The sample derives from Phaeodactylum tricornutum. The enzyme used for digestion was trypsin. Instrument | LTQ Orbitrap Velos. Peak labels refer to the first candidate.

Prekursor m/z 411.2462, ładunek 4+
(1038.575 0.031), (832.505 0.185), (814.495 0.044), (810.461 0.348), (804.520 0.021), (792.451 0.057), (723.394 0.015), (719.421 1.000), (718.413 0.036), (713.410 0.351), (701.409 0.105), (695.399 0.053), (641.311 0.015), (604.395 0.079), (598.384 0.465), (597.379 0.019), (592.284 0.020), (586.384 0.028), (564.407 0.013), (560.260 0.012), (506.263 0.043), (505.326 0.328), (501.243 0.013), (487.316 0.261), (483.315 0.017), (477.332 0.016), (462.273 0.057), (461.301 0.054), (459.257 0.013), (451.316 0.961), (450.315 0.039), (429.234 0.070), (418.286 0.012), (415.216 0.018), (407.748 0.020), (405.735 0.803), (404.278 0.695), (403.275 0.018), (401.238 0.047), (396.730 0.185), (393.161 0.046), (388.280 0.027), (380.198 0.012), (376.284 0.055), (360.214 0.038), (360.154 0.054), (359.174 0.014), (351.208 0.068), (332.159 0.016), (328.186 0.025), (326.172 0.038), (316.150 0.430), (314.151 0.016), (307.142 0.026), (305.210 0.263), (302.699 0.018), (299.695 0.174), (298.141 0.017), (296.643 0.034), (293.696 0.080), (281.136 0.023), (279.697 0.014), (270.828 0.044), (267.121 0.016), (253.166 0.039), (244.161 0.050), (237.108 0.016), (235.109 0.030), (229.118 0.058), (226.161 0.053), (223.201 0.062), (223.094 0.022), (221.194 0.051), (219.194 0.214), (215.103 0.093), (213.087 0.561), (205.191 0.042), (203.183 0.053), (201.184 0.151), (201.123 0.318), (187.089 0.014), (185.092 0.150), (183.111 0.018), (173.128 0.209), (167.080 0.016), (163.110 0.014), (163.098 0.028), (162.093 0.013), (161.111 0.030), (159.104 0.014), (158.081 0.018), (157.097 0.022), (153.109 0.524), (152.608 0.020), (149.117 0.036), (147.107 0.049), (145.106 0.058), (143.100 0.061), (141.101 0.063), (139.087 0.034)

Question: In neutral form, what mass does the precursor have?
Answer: 1640.956 Da, the result of (m/z minus 1.00728) times 4.

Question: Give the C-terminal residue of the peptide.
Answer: Lysine, symbol K.

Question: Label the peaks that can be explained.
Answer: {"y1 +K(+304.21)": 451.316, "y1^2+": 226.161, "y2 +F": 598.384, "y2^2+": 299.695, "y3 +D": 713.410, "y4 +P": 810.461, "y4^2+": 405.735, "y5^2+ +L": 462.273, "y6 +D": 1038.575, "b1 +(+304.21)-V": 404.278, "b2 +T": 505.326, "b3 +V": 604.395, "b4 +D": 719.421, "b5 +L": 832.505, "y3-H2O": 695.399, "y4-H2O": 792.451, "y4-H2O^2+": 396.730, "b2-H2O": 487.316, "b3-H2O": 586.384, "b4-H2O": 701.409, "b5-H2O": 814.495, "a1": 376.284, "a2": 477.332, "int(TV-CO)": 173.128, "int(TV-H2O)": 183.111, "int(PD-CO)": 185.092, "int(TV)": 201.123, "int(PD)": 213.087, "int(VD)": 215.103, "int(DL)": 229.118, "int(TVD-H2O)": 298.141, "int(TVD)": 316.150, "int(DLP)": 326.172, "int(VDL)": 328.186, "int(PDF)": 360.154, "int(TVDL)": 429.234, "tag ion": 305.210}

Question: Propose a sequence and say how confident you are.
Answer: {"(+304.21)-VTVDLPDFK(+304.21)": "near certain"}